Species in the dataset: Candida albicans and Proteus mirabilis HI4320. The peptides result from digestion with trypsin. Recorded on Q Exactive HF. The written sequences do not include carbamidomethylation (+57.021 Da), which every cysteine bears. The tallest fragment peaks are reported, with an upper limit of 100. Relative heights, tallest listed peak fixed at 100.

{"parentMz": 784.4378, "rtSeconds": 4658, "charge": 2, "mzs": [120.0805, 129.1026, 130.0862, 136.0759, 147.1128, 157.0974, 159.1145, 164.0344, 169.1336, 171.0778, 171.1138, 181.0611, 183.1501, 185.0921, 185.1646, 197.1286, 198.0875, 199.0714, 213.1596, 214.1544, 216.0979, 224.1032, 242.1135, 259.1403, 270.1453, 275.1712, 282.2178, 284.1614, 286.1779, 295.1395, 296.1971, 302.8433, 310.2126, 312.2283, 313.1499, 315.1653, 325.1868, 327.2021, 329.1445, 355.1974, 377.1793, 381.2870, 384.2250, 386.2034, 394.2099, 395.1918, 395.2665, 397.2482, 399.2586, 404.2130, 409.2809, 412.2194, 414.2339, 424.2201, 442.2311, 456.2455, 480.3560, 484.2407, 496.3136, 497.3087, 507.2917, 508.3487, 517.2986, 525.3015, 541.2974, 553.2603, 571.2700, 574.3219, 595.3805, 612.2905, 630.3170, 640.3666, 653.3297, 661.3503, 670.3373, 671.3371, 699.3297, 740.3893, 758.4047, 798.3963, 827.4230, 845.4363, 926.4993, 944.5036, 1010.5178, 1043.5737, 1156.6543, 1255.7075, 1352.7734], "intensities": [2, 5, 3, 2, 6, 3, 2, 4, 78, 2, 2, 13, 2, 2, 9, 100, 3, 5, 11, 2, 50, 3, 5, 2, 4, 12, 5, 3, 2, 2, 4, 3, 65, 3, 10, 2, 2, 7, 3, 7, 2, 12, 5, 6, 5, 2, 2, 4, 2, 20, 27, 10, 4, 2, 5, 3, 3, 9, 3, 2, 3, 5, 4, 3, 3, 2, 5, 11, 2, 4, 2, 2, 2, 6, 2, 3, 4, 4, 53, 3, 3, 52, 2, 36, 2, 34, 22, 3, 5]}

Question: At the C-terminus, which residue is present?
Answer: Lysine, i.e. K.

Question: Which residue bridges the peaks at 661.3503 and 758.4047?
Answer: A difference of 97.0544 is observed; it matches proline (P), residue mass 97.0528.

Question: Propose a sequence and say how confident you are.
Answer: {"SQPVIVVSPSGIEGAK": "99%"}

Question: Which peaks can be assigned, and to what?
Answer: 197.1286 is int(PV), 169.1336 is int(PV-CO), 310.2126 is int(PVI), 758.4047 is y8, 845.4363 is y9, 216.0979 is b2, 944.5036 is y10, 1043.5737 is y11, 409.2809 is int(PVIV), 1156.6543 is y12, 404.2130 is y4, 275.1712 is y3, 574.3219 is y6, 213.1596 is int(VI), 313.1499 is b3, 412.2194 is b4, 185.1646 is int(VI-CO), 484.2407 is int(PSGIE), 355.1974 is int(PSGI), 386.2034 is y4-H2O, 147.1128 is y1, 661.3503 is y7, 384.2250 is a4, 1352.7734 is y14, 508.3487 is int(PVIVV), 242.1135 is int(PSG), 394.2099 is b4-H2O, 129.1026 is y1-H2O, 199.0714 is b2-NH3, 517.2986 is y5, 740.3893 is y8-H2O, 525.3015 is b5, 224.1032 is int(PSG-H2O), 130.0862 is y1-NH3, 507.2917 is b5-H2O, 312.2283 is int(VIV), 329.1445 is int(SPSG), 827.4230 is y9-H2O, 284.1614 is int(VSP), 198.0875 is b2-H2O, 157.0974 is int(SP-CO), 595.3805 is int(PVIVVS), 395.1918 is b4-NH3, 399.2586 is int(IVVS), 295.1395 is b3-H2O, 926.4993 is y10-H2O, 325.1868 is int(QPV), 286.1779 is int(VVS), 185.0921 is int(SP), 497.3087 is a5, 171.1138 is int(GI)

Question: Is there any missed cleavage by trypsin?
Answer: No missed sites.

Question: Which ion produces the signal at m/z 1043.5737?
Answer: mz=1043.5737; ion=y11; description=the last 11 residues (VVSPSGIEGAK), charge 1+

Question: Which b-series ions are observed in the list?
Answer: b2, b3, b4 and b5.